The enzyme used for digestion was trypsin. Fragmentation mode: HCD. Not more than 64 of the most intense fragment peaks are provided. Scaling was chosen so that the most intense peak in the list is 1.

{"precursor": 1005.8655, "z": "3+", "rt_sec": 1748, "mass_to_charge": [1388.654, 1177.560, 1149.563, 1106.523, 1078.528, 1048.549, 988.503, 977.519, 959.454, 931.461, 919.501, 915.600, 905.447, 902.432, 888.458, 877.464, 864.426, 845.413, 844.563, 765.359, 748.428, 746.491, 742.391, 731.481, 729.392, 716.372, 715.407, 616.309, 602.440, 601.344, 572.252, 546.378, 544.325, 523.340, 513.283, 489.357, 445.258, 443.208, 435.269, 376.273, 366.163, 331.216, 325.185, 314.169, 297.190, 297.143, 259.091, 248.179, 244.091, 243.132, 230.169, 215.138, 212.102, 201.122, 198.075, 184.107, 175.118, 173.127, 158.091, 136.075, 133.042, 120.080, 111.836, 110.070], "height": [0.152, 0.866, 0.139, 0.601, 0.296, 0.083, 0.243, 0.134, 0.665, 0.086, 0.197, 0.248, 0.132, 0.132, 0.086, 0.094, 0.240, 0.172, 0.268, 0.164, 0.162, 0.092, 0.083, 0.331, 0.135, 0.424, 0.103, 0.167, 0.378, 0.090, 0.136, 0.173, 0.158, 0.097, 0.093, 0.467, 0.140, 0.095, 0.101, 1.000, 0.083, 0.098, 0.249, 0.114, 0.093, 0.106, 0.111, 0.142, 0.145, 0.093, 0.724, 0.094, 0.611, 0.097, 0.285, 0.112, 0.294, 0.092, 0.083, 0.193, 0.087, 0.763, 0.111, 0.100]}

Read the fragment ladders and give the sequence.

The neutral mass of the precursor (m/z 1005.8655, 3+) is 3014.575 Da.

y series, read from the C-terminus, beginning at water plus a proton (19.018):
y1 376.273: +357.255 = K(+229.16)
y2 489.357: +113.084 = L/I
y3 602.440: +113.083 = L/I
y4 731.481: +129.041 = E
y5 844.563: +113.082 = L/I
y6 915.600: +71.037 = A
From: last y ion; to: whole peptide (MH+); difference: 2099.98 = a gap, not read here

From a start of one proton (1.007), the b ions read from the N-terminal end:
b1 331.216: +330.209 = T with the terminal +229.16
b2 445.258: +114.042 = N
b3 544.325: +99.067 = V
b4 601.344: +57.019 = G
b5 716.372: +115.028 = D
b6 845.413: +129.041 = E
b7 902.432: +57.019 = G
b8 959.454: +57.022 = G
b9 1106.523: +147.069 = F
b10 1177.560: +71.037 = A
b12 1388.654: +211.094 = a gap that fits N + P (order open)

From b 1388.654, y 915.600 and the neutral mass: 712.34 = a gap, not read here

What the steps support is (+229.16)-TNVGDEGGFA<gap 211.094><gap 712.34>ALELLK(+229.16); they leave the rest open. Mass does not tell L from I, so L stands for either.

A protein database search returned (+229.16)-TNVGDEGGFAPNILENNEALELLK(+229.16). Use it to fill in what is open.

PN weighs 211.096, for the gap of 211.094.
ILENNE weighs 712.339, for the gap of 712.34.
The peptide's calculated mass is 3014.597 Da.

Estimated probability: 99%
Fragment matches: 376.273: y1+ | 1177.560: b10+ | 120.080: F immonium | 230.169: tag ion | 959.454: b8+ | 212.102: PN internal | 1106.523: b9+ | 489.357: y2+ | 716.372: b5+ | 602.440: y3+ | 731.481: y4+ | 1078.528: a9+ | 844.563: y5+ | 325.185: PNI internal | 915.600: y6+ | 845.413: b6+ | 544.325: b3+ | 1388.654: b12+ | 244.091: EN internal | 445.258: b2+ | 1149.563: a10+ | 902.432: b7+ | 314.169: EAL internal | 184.107: PN-CO internal | 331.216: b1+ | 443.208: EALE internal | 215.138: LE-CO internal | 243.132: LE internal | 601.344: b4+ | 931.461: a8+